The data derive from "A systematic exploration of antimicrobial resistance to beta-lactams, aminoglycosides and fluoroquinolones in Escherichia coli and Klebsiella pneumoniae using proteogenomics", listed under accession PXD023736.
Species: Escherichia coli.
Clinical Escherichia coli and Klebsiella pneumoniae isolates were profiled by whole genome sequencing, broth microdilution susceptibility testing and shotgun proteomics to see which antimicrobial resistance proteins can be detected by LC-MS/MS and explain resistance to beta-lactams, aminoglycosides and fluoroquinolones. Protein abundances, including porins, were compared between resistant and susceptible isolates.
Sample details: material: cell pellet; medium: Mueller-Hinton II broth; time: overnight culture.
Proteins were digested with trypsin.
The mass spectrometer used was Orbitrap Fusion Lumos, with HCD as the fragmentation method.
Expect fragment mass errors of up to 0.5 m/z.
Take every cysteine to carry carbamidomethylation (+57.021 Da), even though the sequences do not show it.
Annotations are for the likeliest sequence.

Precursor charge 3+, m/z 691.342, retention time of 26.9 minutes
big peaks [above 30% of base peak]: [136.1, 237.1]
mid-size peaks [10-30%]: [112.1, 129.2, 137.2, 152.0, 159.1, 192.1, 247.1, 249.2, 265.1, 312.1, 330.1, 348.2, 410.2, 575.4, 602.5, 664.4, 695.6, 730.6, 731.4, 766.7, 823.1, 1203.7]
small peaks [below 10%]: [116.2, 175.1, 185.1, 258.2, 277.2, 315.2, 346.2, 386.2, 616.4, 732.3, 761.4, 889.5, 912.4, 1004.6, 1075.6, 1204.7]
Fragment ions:
ion	m/z
Y immonium	136.1
a2	237.1
y16^2+	766.7
y14^2+	695.6
b2	265.1
y13	1203.7
y17^2+	823.1
y13^2+	602.5
y1-H2O	129.2
W immonium	159.1
b3-H2O	410.2
y6	575.4
b2-H2O	247.1
y13 M+1	1204.7
y8	761.4
y3	346.2
y11	1075.6
y10	1004.6
y9	889.5
Top hit: YTYLAAWGAADKADGGDKAK (confident)
Modified residues: none
Chemical formula: C93H138N24O30
Intensity explained: 60%
Bond coverage: 11 of 19
Protein's organism: Escherichia coli
Precursor neutral mass: 2071.004 Da
Order not fixed by the main ion series: Y1-T2, G8-A9, A13-D14, G15-D17, K18-K20